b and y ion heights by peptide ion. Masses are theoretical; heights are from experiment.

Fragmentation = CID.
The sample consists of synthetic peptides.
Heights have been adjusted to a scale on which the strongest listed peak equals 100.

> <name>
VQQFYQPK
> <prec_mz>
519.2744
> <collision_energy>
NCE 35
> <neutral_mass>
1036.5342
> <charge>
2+
# Product m/z;norm. int. [%];ion
810.414;100.0;y6
372.224;86.3;y3
891.436;42.1;b7
666.325;40.9;b5
794.383;38.7;b6
503.261;37.5;b4
228.134;34.1;b2
682.356;33.0;y5
469.740;27.3;y7++
244.166;15.9;y2
535.287;15.9;y4
356.193;14.8;b3
341.682;11.4;y5++
405.711;10.2;y6++
147.113;4.5;y1
268.147;2.3;y4++
938.473;2.3;y7
END

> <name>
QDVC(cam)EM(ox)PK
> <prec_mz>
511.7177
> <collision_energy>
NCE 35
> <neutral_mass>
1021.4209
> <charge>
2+
# Product m/z;norm. int. [%];ion
503.192;100.0;b4
680.274;11.0;y5
520.244;9.0;y4
391.201;8.0;y3
340.641;7.0;y5++
244.093;5.0;b2
390.175;5.0;y6++
779.343;4.0;y6
343.161;2.0;b3
632.234;1.0;b5
END

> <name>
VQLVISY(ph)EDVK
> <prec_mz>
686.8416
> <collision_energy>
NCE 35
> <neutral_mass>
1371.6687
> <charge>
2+
# Product m/z;norm. int. [%];ion
933.396;100.0;y7
820.312;59.0;y6
637.307;58.0;y10++
1145.549;54.0;y9
1032.465;44.0;y8
341.218;37.0;b3
440.287;30.0;b4
553.371;22.0;b5
733.280;22.0;y5
228.134;21.0;b2
640.403;9.0;b6
1226.570;8.0;b10
1127.502;7.0;b9
573.278;6.0;y9++
246.181;4.0;y2
490.251;4.0;y4
883.432;4.0;b7
1012.475;2.0;b8
361.208;1.0;y3
467.202;1.0;y7++
END

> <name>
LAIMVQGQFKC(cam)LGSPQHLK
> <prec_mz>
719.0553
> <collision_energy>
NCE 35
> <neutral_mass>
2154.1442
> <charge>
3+
# Product m/z;norm. int. [%];ion
929.477;100.0;y16++
863.956;92.0;y15++
657.853;77.0;y11++
986.019;57.0;y17++
814.422;47.0;y14++
766.421;46.0;y7
750.393;40.0;y13++
622.367;27.0;y5
709.399;23.0;y6
767.399;19.0;b14++
656.380;15.0;b6
815.926;14.0;b15++
1021.537;14.0;y18++
948.485;13.0;b17++
298.213;12.0;b3
528.321;12.0;b5
1039.535;12.0;y9
879.505;11.0;y8
638.831;10.0;b11++
1005.027;10.0;b18++
429.253;9.0;b4
695.373;9.0;b12++
558.815;8.0;b10++
988.528;8.0;b9
520.271;5.0;y9++
525.314;5.0;y4
584.319;5.0;y10++
397.256;4.0;y3
440.256;4.0;y8++
841.460;4.0;b8
260.197;3.0;y2
311.687;3.0;y5++
355.203;3.0;y6++
383.714;3.0;y7++
713.401;2.0;b7
1116.623;1.0;b10
1276.654;1.0;b11
END

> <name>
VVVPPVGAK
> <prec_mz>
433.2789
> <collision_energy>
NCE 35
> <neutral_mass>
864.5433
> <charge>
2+
# Product m/z;norm. int. [%];ion
667.414;100.0;y7
568.345;85.0;y6
199.144;57.0;b2
298.213;34.0;b3
334.211;31.0;y7++
284.676;3.0;y6++
471.293;2.0;y5
766.482;1.0;y8
END

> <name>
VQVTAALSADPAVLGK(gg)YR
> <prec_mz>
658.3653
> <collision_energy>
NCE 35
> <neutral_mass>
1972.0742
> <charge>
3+
# Product m/z;norm. int. [%];ion
873.481;100.0;y16++
823.947;95.0;y15++
637.342;44.0;y4
645.844;38.0;y11++
737.904;34.0;y13++
702.386;27.0;y12++
509.296;25.0;y8++
750.426;21.0;y5
773.423;20.0;y14++
602.328;17.0;y10++
228.134;16.0;b2
428.250;15.0;b4
566.809;14.0;y9++
1017.584;14.0;y8
327.203;11.0;b3
683.409;10.0;b7
499.287;9.0;b5
570.325;8.0;b6
580.320;7.0;y3
849.494;7.0;y6
770.441;6.0;b8
956.505;5.0;b10
1124.595;5.0;b12
899.989;4.0;b17++
920.531;4.0;y7
338.182;3.0;y2
375.716;3.0;y5++
425.251;3.0;y6++
841.478;3.0;b9
1132.611;3.0;y9
937.510;2.0;y17++
1223.663;2.0;b13
460.769;1.0;y7++
818.457;1.0;b16++
1203.648;1.0;y10
1290.680;1.0;y11
END

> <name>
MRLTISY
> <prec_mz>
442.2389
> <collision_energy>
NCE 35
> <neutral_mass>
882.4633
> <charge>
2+
# Product m/z;norm. int. [%];ion
702.397;100.0;b6
615.365;90.0;b5
269.113;74.0;y2
182.081;58.0;y1
382.197;13.0;y3
502.281;13.0;b4
351.702;11.0;b6++
752.430;10.0;y6
288.149;7.0;b2
376.719;7.0;y6++
596.329;7.0;y5
401.233;2.0;b3
483.245;1.0;y4
END

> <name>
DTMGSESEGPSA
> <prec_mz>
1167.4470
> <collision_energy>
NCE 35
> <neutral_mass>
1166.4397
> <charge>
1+
# Product m/z;norm. int. [%];ion
894.315;100.0;b9
837.293;80.0;b8
1078.399;56.0;b11
547.236;39.0;y6
951.372;36.0;y10
820.332;34.0;y9
621.218;20.0;b6
708.250;17.0;b7
460.204;8.0;y5
676.278;8.0;y7
763.310;8.0;y8
1052.420;6.0;y11
991.367;5.0;b10
405.144;3.0;b4
492.176;3.0;b5
331.161;2.0;y4
END

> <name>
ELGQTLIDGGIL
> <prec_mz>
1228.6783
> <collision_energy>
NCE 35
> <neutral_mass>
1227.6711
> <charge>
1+
# Product m/z;norm. int. [%];ion
1097.584;100.0;b11
984.500;32.0;b10
870.457;14.0;b8
755.430;13.0;b7
986.552;9.0;y10
642.346;8.0;b6
801.472;5.0;y8
927.478;5.0;b9
587.340;4.0;y6
700.424;4.0;y7
428.214;1.0;b4
END